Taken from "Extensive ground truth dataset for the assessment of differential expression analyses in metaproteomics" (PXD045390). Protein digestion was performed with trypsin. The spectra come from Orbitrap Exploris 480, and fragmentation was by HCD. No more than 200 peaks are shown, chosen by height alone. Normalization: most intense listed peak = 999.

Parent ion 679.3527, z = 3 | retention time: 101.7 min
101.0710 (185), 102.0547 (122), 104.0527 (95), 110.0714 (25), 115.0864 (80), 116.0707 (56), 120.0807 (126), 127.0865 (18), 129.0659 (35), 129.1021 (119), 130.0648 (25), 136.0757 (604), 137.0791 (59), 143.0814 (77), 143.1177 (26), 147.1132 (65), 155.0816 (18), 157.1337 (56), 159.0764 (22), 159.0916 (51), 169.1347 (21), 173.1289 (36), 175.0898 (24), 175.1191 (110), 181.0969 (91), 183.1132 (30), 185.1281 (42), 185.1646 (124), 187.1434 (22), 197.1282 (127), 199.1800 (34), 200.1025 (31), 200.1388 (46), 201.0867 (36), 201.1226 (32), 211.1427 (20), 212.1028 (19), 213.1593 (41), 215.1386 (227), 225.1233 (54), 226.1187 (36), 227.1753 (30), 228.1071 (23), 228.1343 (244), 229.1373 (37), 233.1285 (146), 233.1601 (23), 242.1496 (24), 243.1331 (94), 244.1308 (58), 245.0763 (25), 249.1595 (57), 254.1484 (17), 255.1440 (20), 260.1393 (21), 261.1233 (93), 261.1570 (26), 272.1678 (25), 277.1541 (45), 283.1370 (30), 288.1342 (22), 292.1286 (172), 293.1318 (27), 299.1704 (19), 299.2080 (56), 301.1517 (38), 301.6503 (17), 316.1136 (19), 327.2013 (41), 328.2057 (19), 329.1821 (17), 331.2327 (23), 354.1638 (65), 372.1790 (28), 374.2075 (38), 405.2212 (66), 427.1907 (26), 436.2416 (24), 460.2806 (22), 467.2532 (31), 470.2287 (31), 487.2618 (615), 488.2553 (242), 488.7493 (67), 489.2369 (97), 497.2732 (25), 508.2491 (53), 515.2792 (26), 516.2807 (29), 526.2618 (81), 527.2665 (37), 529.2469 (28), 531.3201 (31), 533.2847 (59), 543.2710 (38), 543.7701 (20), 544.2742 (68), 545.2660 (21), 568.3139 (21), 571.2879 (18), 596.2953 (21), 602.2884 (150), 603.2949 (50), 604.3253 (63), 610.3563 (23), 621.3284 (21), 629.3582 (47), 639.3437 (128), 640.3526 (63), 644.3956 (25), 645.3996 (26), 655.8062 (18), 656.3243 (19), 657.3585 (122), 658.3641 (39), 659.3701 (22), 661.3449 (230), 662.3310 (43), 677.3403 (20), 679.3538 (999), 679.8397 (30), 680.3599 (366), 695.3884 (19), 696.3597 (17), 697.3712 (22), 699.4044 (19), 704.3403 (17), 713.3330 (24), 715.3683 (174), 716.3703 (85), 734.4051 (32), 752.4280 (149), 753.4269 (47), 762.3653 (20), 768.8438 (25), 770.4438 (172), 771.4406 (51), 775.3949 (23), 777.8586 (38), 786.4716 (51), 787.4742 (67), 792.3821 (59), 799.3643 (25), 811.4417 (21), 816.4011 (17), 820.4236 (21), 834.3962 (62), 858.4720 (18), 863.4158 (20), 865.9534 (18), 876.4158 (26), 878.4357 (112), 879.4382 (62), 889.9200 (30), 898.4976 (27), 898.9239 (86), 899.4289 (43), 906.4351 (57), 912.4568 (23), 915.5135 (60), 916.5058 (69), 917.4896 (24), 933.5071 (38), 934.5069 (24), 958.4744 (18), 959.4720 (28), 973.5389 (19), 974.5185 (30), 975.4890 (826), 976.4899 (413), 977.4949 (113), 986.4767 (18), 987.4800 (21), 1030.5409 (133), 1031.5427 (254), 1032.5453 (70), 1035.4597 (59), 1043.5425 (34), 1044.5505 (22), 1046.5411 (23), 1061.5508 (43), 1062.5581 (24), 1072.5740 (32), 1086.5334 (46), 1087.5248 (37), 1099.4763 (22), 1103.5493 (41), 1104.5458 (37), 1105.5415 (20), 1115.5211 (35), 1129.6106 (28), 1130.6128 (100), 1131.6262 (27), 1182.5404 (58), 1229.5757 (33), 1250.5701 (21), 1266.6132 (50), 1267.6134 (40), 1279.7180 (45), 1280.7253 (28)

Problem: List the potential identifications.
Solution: AAGTGSVIIYQPYLDPSQR
Posterior probability: 99%
Competing matches: none

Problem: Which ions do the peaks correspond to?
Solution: 175.1191 is y1, 487.2618 is y4, 244.1308 is y4++, 602.2884 is y5, 715.3683 is y6, 878.4357 is y7, 975.4890 is y8, 488.2553 is y8++, 1103.5493 is y9, 1266.6132 is y10, 143.0814 is b2, 200.1025 is b3, 301.1517 is b4, 544.2742 is b7, 657.3585 is b8, 770.4438 is b9, 933.5071 is b10, 1061.5508 is b11, 470.2287 is y4-NH3, 697.3712 is y6-H2O, 958.4744 is y8-NH3, 1086.5334 is y9-NH3, 543.2710 is y9-H2O++, 283.1370 is b4-H2O, 427.1907 is b6-H2O, 526.2618 is b7-H2O, 639.3437 is b8-H2O, 752.4280 is b9-H2O, 1043.5425 is b11-H2O, 115.0864 is a2, 516.2807 is a7, 629.3582 is a8, 679.3538 is parent+++, 129.0659 is internal AG, 159.0764 is internal GT, 185.1646 is internal VI-CO, 199.1800 is internal II-CO, 213.1593 is internal VI, 226.1187 is internal QP, 227.1753 is internal II, 233.1285 is internal PY-CO, 249.1595 is internal IY-CO, 261.1233 is internal PY, 277.1541 is internal IY, 292.1286 is internal YQ, 374.2075 is internal PYL, 489.2369 is internal PYLD, 101.0710 is Q immonium, 136.0757 is Y immonium, 137.0791 is Y immonium M+1, 293.1318 is internal YQ M+1, 527.2665 is b7-H2O M+1, 543.7701 is y9-H2O++ M+1, 603.2949 is y5 M+1, 640.3526 is b8-H2O M+1, 658.3641 is b8 M+1, 659.3701 is b8 M+2, 716.3703 is y6 M+1, 753.4269 is b9-H2O M+1, 771.4406 is b9 M+1, 879.4382 is y7 M+1, 934.5069 is b10 M+1, 976.4899 is y8 M+1, 977.4949 is y8 M+2, 1044.5505 is b11-H2O M+1, 1062.5581 is b11 M+1, 1104.5458 is y9 M+1, 1105.5415 is y9 M+2, 1267.6134 is y10 M+1
Probable co-eluting peptide: GGLVDEAALAEAIK (2+, m/z 678.87): 147.1132 is y1, 228.1343 is b3, 327.2013 is b4, 331.2327 is y3, 644.3956 is y6, 786.4716 is y8, 915.5135 is y9, 1030.5409 is y10, 1129.6106 is y11